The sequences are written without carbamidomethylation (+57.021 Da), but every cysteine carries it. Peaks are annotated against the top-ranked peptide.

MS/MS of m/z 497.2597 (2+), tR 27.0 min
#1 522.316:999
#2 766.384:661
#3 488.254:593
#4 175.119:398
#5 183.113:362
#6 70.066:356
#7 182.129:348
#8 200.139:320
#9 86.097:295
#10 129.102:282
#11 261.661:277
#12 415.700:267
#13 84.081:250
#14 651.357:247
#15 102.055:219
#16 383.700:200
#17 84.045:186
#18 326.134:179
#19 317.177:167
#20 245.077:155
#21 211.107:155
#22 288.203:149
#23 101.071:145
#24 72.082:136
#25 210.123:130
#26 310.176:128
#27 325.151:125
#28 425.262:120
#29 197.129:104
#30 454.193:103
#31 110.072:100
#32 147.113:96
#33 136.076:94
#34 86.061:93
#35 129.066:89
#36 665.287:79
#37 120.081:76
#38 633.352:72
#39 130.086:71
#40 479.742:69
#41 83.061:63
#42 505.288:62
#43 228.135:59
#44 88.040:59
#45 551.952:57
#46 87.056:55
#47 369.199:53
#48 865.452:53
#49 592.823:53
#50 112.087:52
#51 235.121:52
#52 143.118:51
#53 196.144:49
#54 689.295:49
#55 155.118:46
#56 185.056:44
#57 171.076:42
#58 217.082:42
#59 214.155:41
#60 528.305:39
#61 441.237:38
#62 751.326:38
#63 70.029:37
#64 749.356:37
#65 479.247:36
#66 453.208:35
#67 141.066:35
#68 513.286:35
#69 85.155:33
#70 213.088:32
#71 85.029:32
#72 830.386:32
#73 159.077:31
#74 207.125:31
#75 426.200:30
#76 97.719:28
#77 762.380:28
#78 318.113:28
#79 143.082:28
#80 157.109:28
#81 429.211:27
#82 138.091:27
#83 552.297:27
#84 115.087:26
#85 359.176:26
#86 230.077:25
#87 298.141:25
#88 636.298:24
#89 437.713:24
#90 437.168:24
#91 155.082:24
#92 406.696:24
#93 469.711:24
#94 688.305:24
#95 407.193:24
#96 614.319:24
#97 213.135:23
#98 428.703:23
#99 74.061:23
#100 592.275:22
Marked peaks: y1 +R = 175.119, y2 +I = 288.203, y3 +H = 425.262, y4 +P = 522.316, y4^2 = 261.661, y5 +E = 651.357, y6 +N[Deamidated] = 766.384, y6^2 = 383.700, y7 +V = 865.452, b2 +QV = 228.135, y1-H2O = 157.109, y4-NH3 = 505.288, y5-H2O = 633.352, y5-H2O^2 = 317.177, y6-NH3 = 749.356, b2-H2O = 210.123, b2-NH3 = 211.107, b3-H2O = 325.151, b3-NH3 = 326.134, b4-H2O = 454.193, b6-H2O = 688.305, b6-NH3 = 689.295, a1 = 101.071, a2 = 200.139, precursor-H2O^2 = 488.254, internal PH-CO = 207.125, internal N[Deamidated]E-CO = 217.082, internal PH = 235.121, internal N[Deamidated]E = 245.077, immonium P = 70.066, immonium V = 72.082, immonium E-H2O = 84.045, immonium L/I = 86.097, immonium E = 102.055, immonium H = 110.072, immonium R-NH3 = 112.087
Best match: QVN[Deamidated]EPHIR
How sure: 0.99
Other candidates: none
Mods: deamidation on N3 | Monoisotopic mass: 992.5039 Da | Explained intensity: 63% | Bond coverage: 7 of 7 | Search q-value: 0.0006 | Precursor neutral mass: 992.505 Da

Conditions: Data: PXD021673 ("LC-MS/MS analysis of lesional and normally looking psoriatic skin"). Taxonomy: Homo sapiens. Experimental condition: material: healthy skin; clinical group: healthy volunteer. Peptides were generated by digestion with trypsin. Instrument: Q Exactive; fragmentation: HCD.